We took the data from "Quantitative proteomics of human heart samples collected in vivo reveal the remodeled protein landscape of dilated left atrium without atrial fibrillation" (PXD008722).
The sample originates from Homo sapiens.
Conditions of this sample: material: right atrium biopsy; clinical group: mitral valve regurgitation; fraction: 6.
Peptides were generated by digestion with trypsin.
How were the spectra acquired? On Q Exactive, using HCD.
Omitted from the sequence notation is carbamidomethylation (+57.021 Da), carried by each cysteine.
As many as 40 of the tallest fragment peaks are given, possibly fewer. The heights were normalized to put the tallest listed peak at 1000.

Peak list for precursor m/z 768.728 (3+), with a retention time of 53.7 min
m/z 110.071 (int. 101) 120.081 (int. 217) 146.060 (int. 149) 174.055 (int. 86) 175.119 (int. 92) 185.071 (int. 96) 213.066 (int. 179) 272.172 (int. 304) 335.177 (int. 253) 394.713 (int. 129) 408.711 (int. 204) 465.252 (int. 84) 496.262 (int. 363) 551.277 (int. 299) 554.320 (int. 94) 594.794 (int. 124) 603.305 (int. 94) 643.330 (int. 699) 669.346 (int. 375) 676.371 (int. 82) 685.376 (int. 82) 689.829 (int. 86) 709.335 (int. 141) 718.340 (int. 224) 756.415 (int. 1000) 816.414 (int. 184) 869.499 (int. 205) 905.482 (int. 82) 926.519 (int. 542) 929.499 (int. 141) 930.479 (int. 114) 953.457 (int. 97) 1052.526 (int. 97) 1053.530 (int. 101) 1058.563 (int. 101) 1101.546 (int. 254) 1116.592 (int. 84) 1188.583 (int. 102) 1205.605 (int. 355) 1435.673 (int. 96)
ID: IRFHDFLGDSW[Trp->Kynurenin]GILFSHPR
How sure: very likely
Modified residues: oxidation to kynurenine on W11
Formula: C108H154N30O27
Explained intensity: 77%
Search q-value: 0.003
Protein match: Peroxiredoxin-6 (PRDX6, P30041)
Taxon: Homo sapiens
Observed mass: 2303.162 Da
Marked peaks: 110.071 immonium H | 120.081 immonium F | 175.119 y1 | 272.172 y2 | 335.177 b5++ | 408.711 b6++ | 465.252 b7++ | 496.262 y4 | 551.277 b9++ | 554.320 b4 | 594.794 b10++ | 643.330 y5 | 669.346 b5 | 689.829 b11++ | 709.335 b12-H2O++ | 718.340 b12++ | 756.415 y6 | 816.414 b6 | 869.499 y7 | 926.519 y8 | 929.499 b7 | 1101.546 b9 | 1116.592 y9 | 1188.583 b10 | 1435.673 b12